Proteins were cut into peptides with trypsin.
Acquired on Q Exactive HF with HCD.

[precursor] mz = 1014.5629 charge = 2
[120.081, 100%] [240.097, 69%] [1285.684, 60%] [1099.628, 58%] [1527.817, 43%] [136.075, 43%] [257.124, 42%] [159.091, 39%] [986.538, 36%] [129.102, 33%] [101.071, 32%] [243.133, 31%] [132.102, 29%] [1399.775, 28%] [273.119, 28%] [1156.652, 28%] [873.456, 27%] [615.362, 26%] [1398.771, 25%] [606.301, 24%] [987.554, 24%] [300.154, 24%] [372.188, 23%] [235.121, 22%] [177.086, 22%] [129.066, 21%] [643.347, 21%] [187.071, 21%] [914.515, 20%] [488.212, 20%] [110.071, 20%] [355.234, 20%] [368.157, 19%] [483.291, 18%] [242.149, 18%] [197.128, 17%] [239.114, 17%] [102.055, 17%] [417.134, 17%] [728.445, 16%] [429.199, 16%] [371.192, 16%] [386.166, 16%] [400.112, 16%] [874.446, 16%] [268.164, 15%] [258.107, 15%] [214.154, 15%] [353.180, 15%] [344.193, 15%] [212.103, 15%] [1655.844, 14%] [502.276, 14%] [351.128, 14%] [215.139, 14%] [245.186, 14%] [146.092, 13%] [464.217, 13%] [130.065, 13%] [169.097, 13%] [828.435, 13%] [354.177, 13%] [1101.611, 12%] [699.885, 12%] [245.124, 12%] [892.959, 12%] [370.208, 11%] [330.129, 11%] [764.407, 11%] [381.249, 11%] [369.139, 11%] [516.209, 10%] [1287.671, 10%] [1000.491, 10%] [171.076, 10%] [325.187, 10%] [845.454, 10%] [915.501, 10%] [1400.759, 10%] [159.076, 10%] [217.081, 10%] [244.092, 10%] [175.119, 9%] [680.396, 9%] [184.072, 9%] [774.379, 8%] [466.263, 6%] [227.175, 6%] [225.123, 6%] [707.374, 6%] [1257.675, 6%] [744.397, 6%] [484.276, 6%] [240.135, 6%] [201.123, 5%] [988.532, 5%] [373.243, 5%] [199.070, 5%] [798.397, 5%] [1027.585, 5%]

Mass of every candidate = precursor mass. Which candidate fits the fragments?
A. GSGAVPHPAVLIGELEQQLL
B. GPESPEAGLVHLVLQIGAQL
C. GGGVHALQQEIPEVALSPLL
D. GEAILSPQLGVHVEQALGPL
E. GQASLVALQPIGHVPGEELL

Answer: A, GSGAVPHPAVLIGELEQQLL. Matches among the b and y ions: 18 for A, 4 for B, 2 for C, 5 for D and 3 for E.

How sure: almost certain
Annotation: 101.071 (Imm-Q) | 102.055 (Imm-E) | 110.071 (Imm-H) | 132.102 (y(1)) | 184.072 (b(3)-H2O) | 227.175 (y(2)-H2O) | 245.124 (a(4)) | 245.186 (y(2)) | 268.164 (AVP internal) | 273.119 (b(4)) | 300.154 (IGE internal) | 325.187 (GAVP internal) | 344.193 (a(5)) | 353.180 (LEQ-H2O internal) | 354.177 (b(5)-H2O) | 355.234 (y(3)-H2O) | 368.157 (EQQ-H2O internal) | 370.208 (QQL internal) | 371.192 (LEQ internal) | 372.188 (b(5)) | 373.243 (y(3)) | 381.249 (PAVL internal) | 386.166 (EQQ internal) | 429.199 (GELE internal) | 483.291 (y(4)-H2O) | 484.276 (y(4)-NH3) | 502.276 (PHPAV internal) | 606.301 (b(7)) | 615.362 (PHPAVL internal) | 643.347 (b(14)^2+) | 699.885 (b(15)^2+) | 764.407 (b(16)^2+) | 774.379 (b(9)) | 828.435 (b(17)^2+) | 873.456 (b(10)) | 986.538 (b(11)) | 1099.628 (b(12)) | 1156.652 (b(13)) | 1285.684 (b(14)) | 1398.771 (b(15)) | 1399.775 (b(15) iso1) | 1527.817 (b(16))